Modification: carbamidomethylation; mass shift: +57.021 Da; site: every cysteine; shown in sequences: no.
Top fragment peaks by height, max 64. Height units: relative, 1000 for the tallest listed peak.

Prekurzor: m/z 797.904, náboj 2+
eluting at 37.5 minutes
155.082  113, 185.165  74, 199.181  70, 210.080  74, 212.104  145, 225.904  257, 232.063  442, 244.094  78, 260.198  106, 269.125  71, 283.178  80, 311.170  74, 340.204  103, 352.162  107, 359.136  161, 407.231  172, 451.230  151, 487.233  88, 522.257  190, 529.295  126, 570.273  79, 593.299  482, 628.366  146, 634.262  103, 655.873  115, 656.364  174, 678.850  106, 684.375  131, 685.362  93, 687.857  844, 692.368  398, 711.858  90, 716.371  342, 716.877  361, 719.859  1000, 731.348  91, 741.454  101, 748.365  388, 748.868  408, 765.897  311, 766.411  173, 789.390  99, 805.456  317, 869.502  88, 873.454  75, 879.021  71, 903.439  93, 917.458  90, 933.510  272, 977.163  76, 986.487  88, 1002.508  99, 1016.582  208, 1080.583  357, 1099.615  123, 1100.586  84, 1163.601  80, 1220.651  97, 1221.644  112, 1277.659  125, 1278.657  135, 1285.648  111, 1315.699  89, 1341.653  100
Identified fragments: 260.198 y2; 407.231 y3; 522.257 y4; 593.299 y5; 692.368 y6; 805.456 y7; 933.510 y8; 1080.583 y9; 1341.653 y12; 719.859 y13++; 748.365 y14++; 311.170 b4; 903.439 b9; 1002.508 b10; 628.366 y6-CH4SO; 741.454 y7-CH4SO; 1016.582 y9-CH4SO; 1277.659 y12-CH4SO; 687.857 y13-CH4SO++; 716.371 y14-CH4SO++; 451.230 b6-CH4SO; 283.178 a4; 789.390 parent-NH3++; 212.104 int. GPG; 269.125 int. GPGG; 359.136 int. PGGM[Oxidation]; 634.262 int. PGGM[Oxidation]FQ; 716.877 y14-CH4SO++ 13C; 748.868 y14++ 13C; 1278.657 y12-CH4SO 13C
Sequences that fit:
  VGPGGM[Oxidation]FQIVADM[Oxidation]LK (0.99)
PTMs: oxidation on M6 and oxidation on M13 | Theoretical neutral mass: 1593.7895 Da | Intensity explained: 65% | Backbone bonds with an ion: 12 of 14 | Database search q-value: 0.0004 | Measured neutral mass: 1593.793 Da | Residues the ladder does not order: G5-M6, L14-K15

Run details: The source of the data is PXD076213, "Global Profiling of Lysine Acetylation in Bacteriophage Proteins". Protease for the digest: trypsin. Acquired on Q Exactive HF with HCD.